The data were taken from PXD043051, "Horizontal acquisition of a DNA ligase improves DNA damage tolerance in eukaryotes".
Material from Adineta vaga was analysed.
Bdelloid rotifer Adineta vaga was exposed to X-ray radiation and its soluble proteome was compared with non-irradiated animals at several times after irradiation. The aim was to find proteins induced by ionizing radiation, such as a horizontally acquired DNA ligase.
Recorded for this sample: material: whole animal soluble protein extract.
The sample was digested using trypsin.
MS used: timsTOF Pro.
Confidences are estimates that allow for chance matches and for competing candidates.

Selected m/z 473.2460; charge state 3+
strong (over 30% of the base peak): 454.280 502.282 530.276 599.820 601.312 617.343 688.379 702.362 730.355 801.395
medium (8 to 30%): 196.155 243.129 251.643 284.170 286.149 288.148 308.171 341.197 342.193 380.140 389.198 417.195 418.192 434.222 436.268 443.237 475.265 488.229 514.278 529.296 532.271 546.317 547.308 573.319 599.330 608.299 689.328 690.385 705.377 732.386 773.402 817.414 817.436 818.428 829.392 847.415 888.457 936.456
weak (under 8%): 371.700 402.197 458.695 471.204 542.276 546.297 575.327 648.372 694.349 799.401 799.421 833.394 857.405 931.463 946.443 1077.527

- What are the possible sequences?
  MREIAEAYLGHK
Reliability: high

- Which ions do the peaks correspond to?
  284.170 is y2, 286.149 is int(RE), 288.148 is b2, 308.171 is int(LGH), 341.197 is y3, 389.198 is a3, 417.195 is b3, 436.268 is y4-H2O, 454.280 is y4, 502.282 is a4, 530.276 is b4, 573.319 is a5, 601.312 is b5, 617.343 is y5, 688.379 is y6, 702.362 is a6, 730.355 is b6, 773.402 is a7, 799.401 is y7-H2O, 801.395 is b7, 817.414 is y7, 888.457 is y8, 946.443 is b8-H2O, 1077.527 is b9

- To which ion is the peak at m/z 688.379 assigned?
  m/z: 688.379 | Ion: y6 | Description: the last 6 residues (AYLGHK), charge 1+

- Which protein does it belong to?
  Endoplasmic reticulum chaperone BIP (XAT740_LOCUS7662, A0A813Z6B2, Adineta ricciae), residues 155 to 166 (shared; other genes: 1).